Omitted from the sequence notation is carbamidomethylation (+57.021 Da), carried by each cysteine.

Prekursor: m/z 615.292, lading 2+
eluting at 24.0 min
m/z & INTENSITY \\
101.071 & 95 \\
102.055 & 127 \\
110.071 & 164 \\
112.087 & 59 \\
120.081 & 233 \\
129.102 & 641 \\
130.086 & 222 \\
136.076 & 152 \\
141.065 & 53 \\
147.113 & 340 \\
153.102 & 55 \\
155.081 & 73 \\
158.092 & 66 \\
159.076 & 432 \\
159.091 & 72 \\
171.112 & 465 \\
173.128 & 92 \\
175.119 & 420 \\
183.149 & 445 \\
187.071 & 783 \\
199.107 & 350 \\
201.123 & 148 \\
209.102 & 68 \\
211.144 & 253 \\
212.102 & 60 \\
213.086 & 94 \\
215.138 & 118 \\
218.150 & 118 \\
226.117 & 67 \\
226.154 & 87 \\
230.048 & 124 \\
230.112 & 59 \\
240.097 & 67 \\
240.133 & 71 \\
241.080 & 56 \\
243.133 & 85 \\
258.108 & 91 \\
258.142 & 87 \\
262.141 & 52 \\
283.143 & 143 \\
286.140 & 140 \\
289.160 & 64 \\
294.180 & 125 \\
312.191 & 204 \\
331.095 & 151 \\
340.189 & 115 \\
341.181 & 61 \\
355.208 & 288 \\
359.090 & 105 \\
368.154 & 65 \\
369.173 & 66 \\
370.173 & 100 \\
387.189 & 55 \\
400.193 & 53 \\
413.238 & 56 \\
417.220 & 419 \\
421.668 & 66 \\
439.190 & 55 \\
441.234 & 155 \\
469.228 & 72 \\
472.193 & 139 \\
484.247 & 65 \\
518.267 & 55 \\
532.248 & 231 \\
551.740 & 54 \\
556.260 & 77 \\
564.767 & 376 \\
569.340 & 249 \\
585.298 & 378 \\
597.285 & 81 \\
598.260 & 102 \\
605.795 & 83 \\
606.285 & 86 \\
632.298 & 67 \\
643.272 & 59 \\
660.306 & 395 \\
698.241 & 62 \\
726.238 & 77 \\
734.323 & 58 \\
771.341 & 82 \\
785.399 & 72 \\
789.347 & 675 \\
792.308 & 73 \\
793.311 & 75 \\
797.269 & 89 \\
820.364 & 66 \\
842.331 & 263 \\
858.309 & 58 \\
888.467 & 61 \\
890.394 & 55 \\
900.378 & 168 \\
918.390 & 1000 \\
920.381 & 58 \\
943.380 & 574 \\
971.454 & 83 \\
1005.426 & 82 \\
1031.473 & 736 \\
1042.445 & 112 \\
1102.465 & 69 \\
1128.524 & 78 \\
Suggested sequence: TPLEEQDQNR (0.99)
Calculated monoisotopic mass: 1228.5684 Da; Matched intensity: 40%; Bond coverage: 9 of 9; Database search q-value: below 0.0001; Neutral mass: 1228.569 Da
Ions assigned: 918.390 (y7), 1031.473 (y8), 789.347 (y6), 171.112 (a2), 175.119 (y1), 417.220 (y3), 660.306 (y5), 564.767 (y9++), 199.107 (b2), 532.248 (y4), 312.191 (b3), 900.378 (y7-H2O), 441.234 (b4), 102.055 (imm E), 294.180 (b3-H2O), 340.189 (internal PLE), 101.071 (imm Q), 606.285 (prec-H2O++), 771.341 (y6-H2O), 597.285 (internal PLEEQ), 1128.524 (y9), 469.228 (internal PLEE), 158.092 (y1-NH3), 289.160 (y2), 643.272 (y5-NH3), 112.087 (imm R-NH3), 413.238 (a4), 400.193 (y3-NH3)

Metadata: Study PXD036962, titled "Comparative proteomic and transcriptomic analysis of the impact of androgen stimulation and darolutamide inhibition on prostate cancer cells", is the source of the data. The sample material stems from Homo sapiens. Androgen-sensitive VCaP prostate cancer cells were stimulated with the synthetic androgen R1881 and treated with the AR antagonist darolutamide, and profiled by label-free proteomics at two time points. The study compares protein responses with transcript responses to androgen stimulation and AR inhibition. Conditions of this sample: strain: VCaP; material: prostate cancer cell line. Digestion protease: trypsin. Spectra were acquired by HCD fragmentation; the instrument was Q Exactive Plus.